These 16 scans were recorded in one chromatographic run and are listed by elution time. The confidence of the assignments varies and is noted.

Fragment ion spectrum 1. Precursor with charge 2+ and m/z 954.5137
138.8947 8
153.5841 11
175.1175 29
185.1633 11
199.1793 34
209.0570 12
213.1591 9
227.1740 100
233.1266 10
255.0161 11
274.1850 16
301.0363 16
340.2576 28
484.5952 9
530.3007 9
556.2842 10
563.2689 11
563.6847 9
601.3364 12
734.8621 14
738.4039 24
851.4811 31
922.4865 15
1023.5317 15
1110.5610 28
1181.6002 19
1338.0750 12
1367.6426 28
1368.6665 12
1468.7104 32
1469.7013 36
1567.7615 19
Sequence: ILIVTGEASGDLHGANLAR with an M+1 precursor
Match confidence: 99%
Elemental formula: C82H139N25O27; Bond coverage: 11 of 18
Fragment annotation:
* 175.1175 = y1
* 601.3364 = y6
* 738.4039 = y7
* 851.4811 = y8
* 1023.5317 = y10
* 1110.5610 = y11
* 1181.6002 = y12
* 1367.6426 = y14
* 1468.7104 = y15
* 734.8621 = y15^2
* 1567.7615 = y16
* 227.1740 = b2
* 340.2576 = b3
* 199.1793 = a2
* 185.1633 = internal-IV-28
* 213.1591 = internal-IV
* 1469.7013 = y15 M+1

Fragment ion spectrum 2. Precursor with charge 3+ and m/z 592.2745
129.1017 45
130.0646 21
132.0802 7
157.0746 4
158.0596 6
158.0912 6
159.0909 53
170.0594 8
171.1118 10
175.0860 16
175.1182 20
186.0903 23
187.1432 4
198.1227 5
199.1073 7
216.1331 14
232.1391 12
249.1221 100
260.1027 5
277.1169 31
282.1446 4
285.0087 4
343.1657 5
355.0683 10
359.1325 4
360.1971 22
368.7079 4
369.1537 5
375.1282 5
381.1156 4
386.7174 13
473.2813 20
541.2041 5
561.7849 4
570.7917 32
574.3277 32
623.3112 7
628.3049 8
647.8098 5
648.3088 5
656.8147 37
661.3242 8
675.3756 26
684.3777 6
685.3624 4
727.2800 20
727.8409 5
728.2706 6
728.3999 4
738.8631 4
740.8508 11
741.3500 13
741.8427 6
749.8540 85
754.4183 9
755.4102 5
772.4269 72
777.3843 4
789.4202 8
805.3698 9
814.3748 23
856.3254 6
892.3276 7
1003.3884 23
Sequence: FEWGDMSKPTTLQGR, carrying a sodium ion in place of a proton (+21.982 Da) at an undetermined site
Match confidence: 90%
Fragment annotation:
* 175.1182 = y1
* 232.1391 = y2
* 360.1971 = y3
* 473.2813 = y4
* 574.3277 = y5
* 675.3756 = y6
* 772.4269 = y7
* 386.7174 = y7^2
* 628.3049 = y11^2
* 656.8147 = y12^2
* 749.8540 = y13^2
* 814.3748 = y14^2
* 277.1169 = b2
* 1003.3884 = b8
* 158.0912 = y1-17
* 754.4183 = y7-18
* 647.8098 = y12-18^2
* 740.8508 = y13-18^2
* 805.3698 = y14-18^2
* 249.1221 = a2
* 171.1118 = internal-PT-28
* 198.1227 = internal-SK-18
* 199.1073 = internal-PT
* 216.1331 = internal-SK
* 381.1156 = internal-WGD(+21.98)
* 159.0909 = W immonium
* 648.3088 = y12-18^2 M+1
* 741.3500 = y13-18^2 M+1

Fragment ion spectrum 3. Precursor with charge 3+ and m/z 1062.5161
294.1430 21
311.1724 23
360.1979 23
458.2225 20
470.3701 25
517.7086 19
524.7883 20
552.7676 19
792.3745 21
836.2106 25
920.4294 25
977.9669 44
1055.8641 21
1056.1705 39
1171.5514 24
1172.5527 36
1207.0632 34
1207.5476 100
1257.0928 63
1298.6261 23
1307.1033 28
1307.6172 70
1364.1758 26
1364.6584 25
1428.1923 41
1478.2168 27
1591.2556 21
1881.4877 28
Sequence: QTVELTVANTGDRPIQVGSHC(+57.02)HFFEANR with an M+2 precursor
Match confidence: 85%
Competing matches: something else - 15%
Elemental formula: C136H211N43O44S; Bond coverage: 8 of 27
Fragment annotation:
* 360.1979 = y3
* 920.4294 = y7
* 977.9669 = y16^2
* 1171.5514 = y20^2
* 1207.0632 = y21^2
* 1307.1033 = y23^2
* 1428.1923 = y25^2
* 458.2225 = b4
* 1298.6261 = y23-17^2
* 311.1724 = b3-18
* 1055.8641 = precursor-18^3
* 1056.1705 = precursor-17^3

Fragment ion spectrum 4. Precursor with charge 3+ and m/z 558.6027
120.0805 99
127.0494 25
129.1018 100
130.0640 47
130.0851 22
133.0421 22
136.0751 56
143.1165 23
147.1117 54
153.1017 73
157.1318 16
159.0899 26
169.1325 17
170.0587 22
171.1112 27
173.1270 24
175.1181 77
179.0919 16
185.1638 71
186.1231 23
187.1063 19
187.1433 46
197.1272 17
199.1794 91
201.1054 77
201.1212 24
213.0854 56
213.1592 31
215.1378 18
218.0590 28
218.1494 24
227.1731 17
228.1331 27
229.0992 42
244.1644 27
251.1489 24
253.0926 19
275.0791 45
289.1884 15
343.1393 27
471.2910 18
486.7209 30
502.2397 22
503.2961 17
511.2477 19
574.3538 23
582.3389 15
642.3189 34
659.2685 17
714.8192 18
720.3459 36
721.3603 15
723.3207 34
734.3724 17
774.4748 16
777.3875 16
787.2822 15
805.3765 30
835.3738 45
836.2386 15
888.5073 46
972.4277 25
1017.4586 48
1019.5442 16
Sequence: C(+57.02)GGIVTIHDMWLDR with an M+1 precursor
Match confidence: 90%
Elemental formula: C72H113N21O21S2; Bond coverage: 6 of 13
Fragment annotation:
* 175.1181 = y1
* 720.3459 = y5
* 835.3738 = y6
* 972.4277 = y7
* 486.7209 = y7^2
* 218.0590 = b2
* 275.0791 = b3
* 133.0421 = a1
* 159.0899 = W immonium

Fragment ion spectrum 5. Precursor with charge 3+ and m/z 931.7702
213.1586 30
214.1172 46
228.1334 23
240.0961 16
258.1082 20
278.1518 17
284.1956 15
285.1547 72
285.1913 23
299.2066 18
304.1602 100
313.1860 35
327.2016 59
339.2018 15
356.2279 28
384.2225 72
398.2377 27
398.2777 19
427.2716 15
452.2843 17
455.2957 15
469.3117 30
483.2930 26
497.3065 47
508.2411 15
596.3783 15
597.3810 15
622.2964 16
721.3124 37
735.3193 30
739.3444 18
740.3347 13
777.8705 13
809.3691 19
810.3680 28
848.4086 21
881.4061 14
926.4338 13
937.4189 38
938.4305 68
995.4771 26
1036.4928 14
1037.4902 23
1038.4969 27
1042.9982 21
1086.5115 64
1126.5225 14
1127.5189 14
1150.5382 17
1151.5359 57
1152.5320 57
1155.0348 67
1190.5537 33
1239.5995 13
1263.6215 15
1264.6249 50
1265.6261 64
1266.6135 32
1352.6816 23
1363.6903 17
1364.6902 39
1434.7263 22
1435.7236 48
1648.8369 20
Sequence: GVEQAHSC(+57.02)FGRPDIIMFISTQDER
Match confidence: 90%
Elemental formula: C119H185N35O39S2; Bond coverage: 11 of 23
Fragment annotation:
* 304.1602 = y2
* 735.3193 = y6
* 848.4086 = y7
* 995.4771 = y8
* 1126.5225 = y9
* 1239.5995 = y10
* 1352.6816 = y11
* 1042.9982 = y17^2
* 1086.5115 = y18^2
* 1155.0348 = y19^2
* 1190.5537 = y20^2
* 622.2964 = b6
* 721.3124 = b13^2
* 777.8705 = b14^2
* 1127.5189 = y9 M+1

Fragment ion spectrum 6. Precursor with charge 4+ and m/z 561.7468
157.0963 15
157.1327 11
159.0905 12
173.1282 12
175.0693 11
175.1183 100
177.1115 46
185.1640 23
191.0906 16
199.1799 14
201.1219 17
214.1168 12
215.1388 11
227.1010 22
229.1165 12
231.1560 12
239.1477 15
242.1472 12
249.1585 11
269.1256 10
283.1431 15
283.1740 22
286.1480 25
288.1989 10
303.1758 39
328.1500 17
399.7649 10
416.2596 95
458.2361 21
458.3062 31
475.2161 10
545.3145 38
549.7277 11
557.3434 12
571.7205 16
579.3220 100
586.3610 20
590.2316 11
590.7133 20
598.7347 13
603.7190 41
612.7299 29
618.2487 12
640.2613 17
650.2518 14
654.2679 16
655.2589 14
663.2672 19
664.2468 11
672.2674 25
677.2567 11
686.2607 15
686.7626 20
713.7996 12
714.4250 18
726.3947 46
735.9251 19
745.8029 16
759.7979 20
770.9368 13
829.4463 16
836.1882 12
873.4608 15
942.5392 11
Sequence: M(+15.99)TGSSLPEHETFFFYLQR with a calcium ion in place of two protons (+37.947 Da) (unlocalised)
Match confidence: 40%
Competing matches: something else - 60%
Fragment annotation:
* 175.1183 = y1
* 303.1758 = y2
* 416.2596 = y3
* 579.3220 = y4
* 726.3947 = y5
* 873.4608 = y6
* 612.7299 = b11^2
* 686.2607 = b12^2
* 759.7979 = b13^2
* 286.1480 = y2-17
* 603.7190 = b11-18^2
* 677.2567 = b12-18^2
* 686.7626 = b12^2 M+1

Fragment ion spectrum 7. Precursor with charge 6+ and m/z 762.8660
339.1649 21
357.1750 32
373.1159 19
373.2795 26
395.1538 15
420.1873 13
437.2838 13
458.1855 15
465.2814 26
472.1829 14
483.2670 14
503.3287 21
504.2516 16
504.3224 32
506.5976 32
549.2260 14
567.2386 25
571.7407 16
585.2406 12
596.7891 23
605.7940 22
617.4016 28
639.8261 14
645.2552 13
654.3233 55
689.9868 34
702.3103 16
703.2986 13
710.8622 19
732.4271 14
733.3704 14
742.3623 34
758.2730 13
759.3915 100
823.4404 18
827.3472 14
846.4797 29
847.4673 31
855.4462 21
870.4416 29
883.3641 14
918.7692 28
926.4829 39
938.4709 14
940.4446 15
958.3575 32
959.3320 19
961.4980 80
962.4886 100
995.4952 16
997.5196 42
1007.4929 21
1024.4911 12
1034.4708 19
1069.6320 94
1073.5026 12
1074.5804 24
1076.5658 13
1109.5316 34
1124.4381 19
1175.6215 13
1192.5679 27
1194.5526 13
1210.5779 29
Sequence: EGPEATPYLPNAIFTTNPYC(+57.02)RPDDYGIPITAQHHDDKTVR with an M+2 precursor
Match confidence: 55%
Competing matches: something else - 45%
Fragment annotation:
* 503.3287 = y4
* 733.3704 = y6
* 870.4416 = y7
* 1007.4929 = y8
* 504.2516 = y8^2
* 654.3233 = y11^2
* 710.8622 = y12^2
* 759.3915 = y13^2
* 506.5976 = y13^3
* 918.7692 = y23^3
* 585.2406 = b6
* 395.1538 = b4-18
* 567.2386 = b6-18
* 827.3472 = b8-18
* 940.4446 = b9-18

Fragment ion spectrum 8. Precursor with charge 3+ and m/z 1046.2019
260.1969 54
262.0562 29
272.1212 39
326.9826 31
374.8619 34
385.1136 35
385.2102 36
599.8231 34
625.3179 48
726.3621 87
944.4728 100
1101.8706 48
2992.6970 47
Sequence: LLN(+0.98)GVIHSKPDQIDQYQQIAFTSYDLK with an M+1 precursor
Match confidence: 45%
Competing matches: something else - 55%
Fragment annotation:
* 260.1969 = y2
* 625.3179 = y5
* 726.3621 = y6
* 944.4728 = y8
* 385.2102 = internal-LN(+0.98)GV

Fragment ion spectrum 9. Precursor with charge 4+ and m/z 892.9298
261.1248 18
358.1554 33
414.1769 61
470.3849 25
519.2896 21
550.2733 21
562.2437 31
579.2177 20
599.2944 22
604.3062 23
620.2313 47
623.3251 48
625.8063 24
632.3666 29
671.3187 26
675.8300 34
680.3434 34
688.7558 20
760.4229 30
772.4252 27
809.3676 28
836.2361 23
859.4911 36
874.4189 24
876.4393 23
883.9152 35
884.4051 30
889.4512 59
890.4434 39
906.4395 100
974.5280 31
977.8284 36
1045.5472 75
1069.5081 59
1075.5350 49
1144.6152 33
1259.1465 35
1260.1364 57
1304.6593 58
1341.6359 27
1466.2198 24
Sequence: GMGGMGFPGMQPPAREEGVTYLC(+57.02)VADVQITDRK with an M+1 precursor
Match confidence: 85%
Competing matches: something else - 15%
Elemental formula: C152H243N43O48S4; Bond coverage: 9 of 32
Fragment annotation:
* 519.2896 = y4
* 632.3666 = y5
* 760.4229 = y6
* 859.4911 = y7
* 974.5280 = y8
* 1045.5472 = y9
* 1144.6152 = y10
* 1304.6593 = y11
* 1259.1465 = y22^2
* 620.2313 = b7-18
* 414.1769 = internal-PGMQ

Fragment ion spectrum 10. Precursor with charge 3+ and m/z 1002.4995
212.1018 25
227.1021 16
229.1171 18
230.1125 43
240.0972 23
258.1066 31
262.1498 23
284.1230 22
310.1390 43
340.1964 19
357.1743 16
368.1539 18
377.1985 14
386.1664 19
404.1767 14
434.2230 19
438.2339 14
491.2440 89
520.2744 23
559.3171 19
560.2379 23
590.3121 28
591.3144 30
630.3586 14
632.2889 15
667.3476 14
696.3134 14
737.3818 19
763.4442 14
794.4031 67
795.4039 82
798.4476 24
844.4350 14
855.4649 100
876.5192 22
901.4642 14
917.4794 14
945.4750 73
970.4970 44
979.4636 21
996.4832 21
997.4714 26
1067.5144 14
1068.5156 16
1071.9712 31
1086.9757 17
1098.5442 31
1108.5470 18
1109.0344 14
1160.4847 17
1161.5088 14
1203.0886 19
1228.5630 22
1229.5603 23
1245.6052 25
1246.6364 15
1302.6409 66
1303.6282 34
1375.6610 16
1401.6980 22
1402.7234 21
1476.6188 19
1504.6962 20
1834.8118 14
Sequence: RMVEQISTPEGFEVVGFQDGPAALEAAR with an M+1 precursor
Match confidence: 90%
Elemental formula: C131H206N36O43S; Bond coverage: 13 of 27
Fragment annotation:
* 559.3171 = y5
* 630.3586 = y6
* 798.4476 = y8
* 855.4649 = y9
* 970.4970 = y10
* 1098.5442 = y11
* 1245.6052 = y12
* 1302.6409 = y13
* 1401.6980 = y14
* 844.4350 = b7
* 945.4750 = b8
* 1375.6610 = b12
* 1504.6962 = b13
* 917.4794 = a8
* 996.4832 = precursor-17^3
* 284.1230 = internal-PEG
* 357.1743 = internal-VEQ

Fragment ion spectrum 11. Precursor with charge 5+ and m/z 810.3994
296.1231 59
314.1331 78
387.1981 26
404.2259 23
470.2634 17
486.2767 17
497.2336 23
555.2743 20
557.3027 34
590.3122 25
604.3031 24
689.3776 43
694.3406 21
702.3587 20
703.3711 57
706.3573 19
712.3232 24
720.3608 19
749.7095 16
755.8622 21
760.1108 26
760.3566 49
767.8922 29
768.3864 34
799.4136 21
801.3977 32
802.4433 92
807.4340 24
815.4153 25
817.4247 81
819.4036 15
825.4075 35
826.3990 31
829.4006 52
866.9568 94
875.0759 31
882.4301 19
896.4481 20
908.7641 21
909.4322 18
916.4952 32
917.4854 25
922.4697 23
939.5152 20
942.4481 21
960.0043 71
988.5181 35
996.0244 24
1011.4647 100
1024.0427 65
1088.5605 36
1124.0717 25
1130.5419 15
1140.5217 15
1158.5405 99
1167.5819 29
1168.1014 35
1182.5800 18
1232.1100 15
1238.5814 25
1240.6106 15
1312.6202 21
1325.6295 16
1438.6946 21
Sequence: SGTVHTELGEFPDTLQ(+0.98)SAEGASVVVMIRPDDIHAVPDR with an M+1 precursor
Match confidence: 50%
Competing matches: SGTVHTELGEFPDTLQSAEGASVVVMIRPDDIHAVPDR with an M+2 precursor - 40%
A deamidated peptide is hard to tell from a heavier isotope of the unmodified one.
Fragment annotation under the best match:
* 387.1981 = y3
* 557.3027 = y5
* 807.4340 = y7
* 404.2259 = y7^2
* 922.4697 = y8
* 767.8922 = y13^2
* 817.4247 = y14^2
* 866.9568 = y15^2
* 916.4952 = y16^2
* 960.0043 = y17^2
* 1024.0427 = y19^2
* 1088.5605 = y20^2
* 1124.0717 = y21^2
* 749.7095 = y21^3
* 1167.5819 = y22^2
* 1232.1100 = y23^2
* 712.3232 = b7
* 825.4075 = b8
* 882.4301 = b9
* 1011.4647 = b10
* 1158.5405 = b11
* 497.2336 = b10-18^2
* 1140.5217 = b11-18
* 1130.5419 = a11
* 296.1231 = internal-PDT-18
* 314.1331 = internal-PDT

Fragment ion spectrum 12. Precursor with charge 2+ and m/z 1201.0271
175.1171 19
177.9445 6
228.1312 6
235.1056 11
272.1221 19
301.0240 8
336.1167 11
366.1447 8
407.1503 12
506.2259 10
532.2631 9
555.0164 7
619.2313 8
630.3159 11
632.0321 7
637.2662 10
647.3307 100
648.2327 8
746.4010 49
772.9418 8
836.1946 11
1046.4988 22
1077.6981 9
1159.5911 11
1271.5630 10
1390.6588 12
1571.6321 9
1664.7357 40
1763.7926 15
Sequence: VGDYAMVGGC(+57.02)C(+57.02)AIGQDVPPFMR with an M+1 precursor
Match confidence: 90%
Elemental formula: C102H158N28O31S4; Bond coverage: 10 of 21
Fragment annotation:
* 175.1171 = y1
* 647.3307 = y5
* 746.4010 = y6
* 1046.4988 = y9
* 1159.5911 = y10
* 1390.6588 = y12
* 1664.7357 = y15
* 1763.7926 = y16
* 272.1221 = b3
* 506.2259 = b5
* 637.2662 = b6
* 630.3159 = y5-17
* 235.1056 = internal-YA
* 336.1167 = internal-GDY
* 366.1447 = internal-YAM

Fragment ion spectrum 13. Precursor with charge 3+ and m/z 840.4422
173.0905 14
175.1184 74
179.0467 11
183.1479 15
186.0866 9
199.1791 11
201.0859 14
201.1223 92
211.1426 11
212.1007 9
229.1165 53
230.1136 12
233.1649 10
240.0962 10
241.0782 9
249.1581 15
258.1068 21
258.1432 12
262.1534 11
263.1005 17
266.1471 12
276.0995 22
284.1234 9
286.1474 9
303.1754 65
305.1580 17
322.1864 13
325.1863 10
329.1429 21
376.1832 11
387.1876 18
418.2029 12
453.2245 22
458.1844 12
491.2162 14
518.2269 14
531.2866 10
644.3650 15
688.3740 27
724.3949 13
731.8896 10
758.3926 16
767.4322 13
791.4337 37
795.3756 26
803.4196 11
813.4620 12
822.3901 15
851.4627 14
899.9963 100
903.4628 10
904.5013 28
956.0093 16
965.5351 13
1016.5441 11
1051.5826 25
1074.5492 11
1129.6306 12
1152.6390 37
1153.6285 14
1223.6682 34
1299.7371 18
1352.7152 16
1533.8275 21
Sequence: DLFDVEPPAPHGIILTNPPYGVR with an M+2 precursor
Match confidence: 99%
Elemental formula: C117H177N29O33; Bond coverage: 12 of 22
Fragment annotation:
* 175.1184 = y1
* 688.3740 = y6
* 903.4628 = y8
* 1016.5441 = y9
* 1129.6306 = y10
* 1299.7371 = y12
* 1533.8275 = y14
* 767.4322 = y14^2
* 851.4627 = y16^2
* 899.9963 = y17^2
* 229.1165 = b2
* 376.1832 = b3
* 491.2162 = b4
* 956.0093 = y18-17^2
* 201.1223 = a2
* 266.1471 = internal-PPA

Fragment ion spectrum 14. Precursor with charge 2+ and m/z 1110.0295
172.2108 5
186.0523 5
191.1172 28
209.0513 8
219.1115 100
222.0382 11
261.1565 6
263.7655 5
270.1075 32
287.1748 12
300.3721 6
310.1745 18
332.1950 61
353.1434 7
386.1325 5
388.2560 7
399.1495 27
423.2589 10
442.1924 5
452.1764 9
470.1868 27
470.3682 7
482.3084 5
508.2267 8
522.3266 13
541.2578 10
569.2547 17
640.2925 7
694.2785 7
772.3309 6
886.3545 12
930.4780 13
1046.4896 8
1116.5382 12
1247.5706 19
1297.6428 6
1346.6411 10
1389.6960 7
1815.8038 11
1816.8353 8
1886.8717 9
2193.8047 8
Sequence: AFLAPGDEAVMADC(+57.02)TFVIYK with an M+1 precursor
Match confidence: 99%
Elemental formula: C101H152N22O30S2; Bond coverage: 10 of 19
Fragment annotation:
* 310.1745 = y2
* 423.2589 = y3
* 522.3266 = y4
* 930.4780 = y7
* 1116.5382 = y9
* 1247.5706 = y10
* 1346.6411 = y11
* 1815.8038 = y16
* 1886.8717 = y17
* 219.1115 = b2
* 332.1950 = b3
* 191.1172 = a2
* 261.1565 = internal-FL
* 270.1075 = internal-PGD
* 399.1495 = internal-PGDE
* 470.1868 = internal-PGDEA
* 569.2547 = internal-PGDEAV

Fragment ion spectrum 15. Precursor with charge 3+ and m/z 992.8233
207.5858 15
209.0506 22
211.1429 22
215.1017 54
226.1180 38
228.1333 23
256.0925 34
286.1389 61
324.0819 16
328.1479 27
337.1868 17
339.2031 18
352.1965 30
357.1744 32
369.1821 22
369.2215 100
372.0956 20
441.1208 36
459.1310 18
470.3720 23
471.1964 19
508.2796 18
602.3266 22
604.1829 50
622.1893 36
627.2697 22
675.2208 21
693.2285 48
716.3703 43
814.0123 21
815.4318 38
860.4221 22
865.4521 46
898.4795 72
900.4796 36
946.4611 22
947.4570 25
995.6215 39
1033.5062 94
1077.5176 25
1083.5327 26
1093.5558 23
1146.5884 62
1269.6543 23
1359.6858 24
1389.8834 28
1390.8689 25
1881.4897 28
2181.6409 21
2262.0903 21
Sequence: LAVESAPNGMLM(+15.99)ANQDGIISMVNGQIER with an M+2 precursor
Match confidence: 60%
Competing matches: LAVESAPNGM(+15.99)LMANQDGIISMVNGQIER with an M+2 precursor - 20%; something else - 20%
Too few site-determining ions to place the modification firmly.
Fragment annotation under the best match:
* 602.3266 = y5
* 716.3703 = y6
* 815.4318 = y7
* 946.4611 = y8
* 1033.5062 = y9
* 1146.5884 = y10
* 1083.5327 = b11
* 947.4570 = y8 M+1

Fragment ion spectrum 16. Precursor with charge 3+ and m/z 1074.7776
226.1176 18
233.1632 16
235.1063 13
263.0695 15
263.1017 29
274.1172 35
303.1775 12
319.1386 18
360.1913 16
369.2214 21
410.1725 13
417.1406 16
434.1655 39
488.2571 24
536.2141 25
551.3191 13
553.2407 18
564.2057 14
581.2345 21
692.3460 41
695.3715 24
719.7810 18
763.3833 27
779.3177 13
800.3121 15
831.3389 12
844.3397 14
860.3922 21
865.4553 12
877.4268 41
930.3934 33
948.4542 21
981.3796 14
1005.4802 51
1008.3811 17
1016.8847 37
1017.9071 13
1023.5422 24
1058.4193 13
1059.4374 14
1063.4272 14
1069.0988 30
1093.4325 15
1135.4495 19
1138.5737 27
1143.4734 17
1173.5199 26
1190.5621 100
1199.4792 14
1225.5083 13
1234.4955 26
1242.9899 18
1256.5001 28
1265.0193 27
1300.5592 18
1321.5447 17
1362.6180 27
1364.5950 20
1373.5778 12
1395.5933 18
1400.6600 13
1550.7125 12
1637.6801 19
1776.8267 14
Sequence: no reliable match

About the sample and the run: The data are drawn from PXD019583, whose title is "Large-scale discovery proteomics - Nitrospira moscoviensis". Species: Nitrospira moscoviensis. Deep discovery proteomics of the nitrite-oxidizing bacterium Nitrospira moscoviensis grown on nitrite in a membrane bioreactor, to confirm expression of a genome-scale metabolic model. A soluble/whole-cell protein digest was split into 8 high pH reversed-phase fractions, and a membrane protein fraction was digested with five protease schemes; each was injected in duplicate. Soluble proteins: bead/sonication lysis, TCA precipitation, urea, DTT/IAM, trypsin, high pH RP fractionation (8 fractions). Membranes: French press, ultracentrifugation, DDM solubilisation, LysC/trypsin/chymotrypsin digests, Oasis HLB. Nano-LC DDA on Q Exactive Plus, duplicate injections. The proteins underwent trypsin digestion.